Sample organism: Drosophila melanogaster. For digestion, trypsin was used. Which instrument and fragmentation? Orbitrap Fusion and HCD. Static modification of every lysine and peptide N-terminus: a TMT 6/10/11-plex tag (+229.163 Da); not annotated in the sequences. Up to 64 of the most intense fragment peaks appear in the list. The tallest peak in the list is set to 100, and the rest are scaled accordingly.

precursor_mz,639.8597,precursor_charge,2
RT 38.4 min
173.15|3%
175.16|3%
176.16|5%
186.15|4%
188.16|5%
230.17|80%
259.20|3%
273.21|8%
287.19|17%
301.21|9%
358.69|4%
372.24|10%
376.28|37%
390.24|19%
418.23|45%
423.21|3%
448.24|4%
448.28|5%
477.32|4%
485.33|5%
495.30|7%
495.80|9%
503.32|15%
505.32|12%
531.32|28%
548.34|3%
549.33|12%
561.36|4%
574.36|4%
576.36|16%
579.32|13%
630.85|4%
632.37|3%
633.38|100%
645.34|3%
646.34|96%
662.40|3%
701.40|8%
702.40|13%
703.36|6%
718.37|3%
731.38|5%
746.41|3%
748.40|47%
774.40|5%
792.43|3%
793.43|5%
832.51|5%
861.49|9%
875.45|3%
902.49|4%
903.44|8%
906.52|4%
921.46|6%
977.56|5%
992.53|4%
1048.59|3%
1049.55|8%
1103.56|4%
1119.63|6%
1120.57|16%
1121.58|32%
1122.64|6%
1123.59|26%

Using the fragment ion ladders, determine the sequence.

With a charge of 2+, the precursor at m/z 639.8597 amounts to 1277.705 Da as a neutral molecule.

y series, read from the C-terminus, starting from water plus a proton (19.018):
y1 376.28: +357.26 = K(+229.16)
y2 505.32: +129.04 = E
y3 576.36: +71.04 = A
y4 633.38: +57.02 = G
y5 748.40: +115.02 = D
y6 861.49: +113.09 = L/I
y7 992.53: +131.04 = M
End of the y ladder to MH+: 286.18 = G with the terminal +229.16

For the b series, read from the N-terminus and start from a proton (1.007):
b1 287.19: +286.18 = G with the terminal +229.16
b2 418.23: +131.04 = M
b3 531.32: +113.09 = L/I
b4 646.34: +115.02 = D
b5 703.36: +57.02 = G
b6 774.40: +71.04 = A
b7 903.44: +129.04 = E
What remains between the final b ion and the whole peptide (MH+, less water)? 357.26 = K(+229.16)

Match: GMIDGAEK, calculated mass 1277.706 Da. Telling L from I takes more than these masses.

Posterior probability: 0.99
Ion assignments:
y4 633.38
b4 646.34
cleaved tag 230.17
y5 748.40
b2 418.23
y1 376.28
b3 531.32
a2 390.24
b1 287.19
y3 576.36
a3 503.32
y2 505.32
y6 861.49
b7 903.44
b5 703.36
b6 774.40
y5-NH3 731.38
precursor-H2O 2+ 630.85
y7 992.53
a1 259.20
a7 875.45
a6 746.41